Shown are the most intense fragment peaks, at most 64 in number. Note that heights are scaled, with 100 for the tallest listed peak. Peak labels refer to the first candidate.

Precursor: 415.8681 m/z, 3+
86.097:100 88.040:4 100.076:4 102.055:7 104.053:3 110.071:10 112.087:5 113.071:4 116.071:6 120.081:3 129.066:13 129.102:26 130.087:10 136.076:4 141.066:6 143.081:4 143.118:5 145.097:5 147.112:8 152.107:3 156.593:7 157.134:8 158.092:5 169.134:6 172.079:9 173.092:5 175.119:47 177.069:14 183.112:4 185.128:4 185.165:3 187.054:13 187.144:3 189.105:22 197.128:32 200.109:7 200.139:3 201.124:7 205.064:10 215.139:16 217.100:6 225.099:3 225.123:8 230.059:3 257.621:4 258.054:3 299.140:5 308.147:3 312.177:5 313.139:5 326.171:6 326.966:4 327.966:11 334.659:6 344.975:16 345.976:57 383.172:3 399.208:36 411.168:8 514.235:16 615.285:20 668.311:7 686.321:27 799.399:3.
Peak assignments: y_1 +R = 175.119, y_2 +H = 312.177, y_2++ = 156.593, y_3 +S = 399.208, y_3++ = 200.109, y_4 +D = 514.235, y_4++ = 257.621, y_5 +T = 615.285, y_5++ = 308.147, y_6 +A = 686.321, y_7 +I = 799.399, y_1-NH3 = 158.092, y_5-H2O++ = 299.140, y_6-H2O = 668.311, y_6-H2O++ = 334.659, b_2-H2O = 225.123, b_3-H2O = 326.171, a_1 = 102.055, a_2 = 215.139, int AT-CO = 145.097, int IA-CO = 157.134, int AT = 173.092, int TC-CO = 177.069, int IA = 185.128, int TC-H2O = 187.054, int CI-CO = 189.105, int TC = 205.064, int CI = 217.100, int SH = 225.099, Imm-L/I = 86.097, Imm-D = 88.040, Imm-H = 110.071, Imm-R-NH3 = 112.087
Match: ELTCIATDSHR, 99%
Mods: none
Calculated mass: 1244.5819 Da
Share of listed intensity explained: 61%
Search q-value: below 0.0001
From protein: Beta sliding clamp (dnaN, A0A0B6AHH8)
Location: 173-183
Protein's organism: Priestia megaterium
Order not fixed by the main ion series: E1-C4

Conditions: Sample species: Priestia megaterium NBRC 15308 = ATCC 14581. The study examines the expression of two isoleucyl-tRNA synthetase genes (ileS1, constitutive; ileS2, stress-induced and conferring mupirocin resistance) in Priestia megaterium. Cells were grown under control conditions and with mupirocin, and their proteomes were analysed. Sample details: strain: NBRC 15308 (ATCC 14581). For digestion, trypsin was used. Instrument used: Q Exactive.